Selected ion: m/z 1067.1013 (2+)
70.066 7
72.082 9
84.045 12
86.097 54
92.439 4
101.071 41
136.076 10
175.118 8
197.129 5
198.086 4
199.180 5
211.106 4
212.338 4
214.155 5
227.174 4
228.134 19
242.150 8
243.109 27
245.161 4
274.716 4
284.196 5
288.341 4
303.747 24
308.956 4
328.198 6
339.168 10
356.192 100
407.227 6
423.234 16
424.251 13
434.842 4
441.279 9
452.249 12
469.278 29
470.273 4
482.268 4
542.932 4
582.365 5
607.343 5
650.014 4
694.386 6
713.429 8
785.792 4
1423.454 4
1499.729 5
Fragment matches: 175.118 [y1], 423.234 [y3], 694.386 [y6], 228.134 [b2], 356.192 [b3], 469.278 [b4], 582.365 [b5], 211.106 [b2-17], 339.168 [b3-17], 452.249 [b4-17], 328.198 [a3], 441.279 [a4], 199.180 [internal IL-28], 214.155 [internal QI-28], 227.174 [internal IL], 242.150 [internal QI], 243.109 [internal NQ], 284.196 [internal ILG], 72.082 [immonium V], 84.045 [immonium Q-17], 86.097 [immonium L/I], 101.071 [immonium Q]
Top hit: INQILGTDLSVATISAIFTR
Assignment confidence: 0.90
Lower-ranked matches: nothing close
Modifications: none; Precursor error: +1.8 ppm; Share of listed intensity explained: 74%; Bond coverage: 7 of 19; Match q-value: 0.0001; Protein: Phenylalanine--tRNA ligase beta subunit (pheT, A0A3F3H4E8); Residues: 431-450; Protein's organism: Fructobacillus tropaeoli; Precursor neutral mass: 2132.188 Da

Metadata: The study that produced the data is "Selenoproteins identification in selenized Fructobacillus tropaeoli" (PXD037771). Material from Fructobacillus tropaeoli was analysed. Conditions of this sample: strain: CRL 2034; material: cell-free extract; medium: MRSf; time: 24 h growth; extract: size-exclusion chromatography selenium peak fraction, trypsin digest. Proteins were digested with trypsin. Spectra from Q Exactive HF, fragmentation method HCD.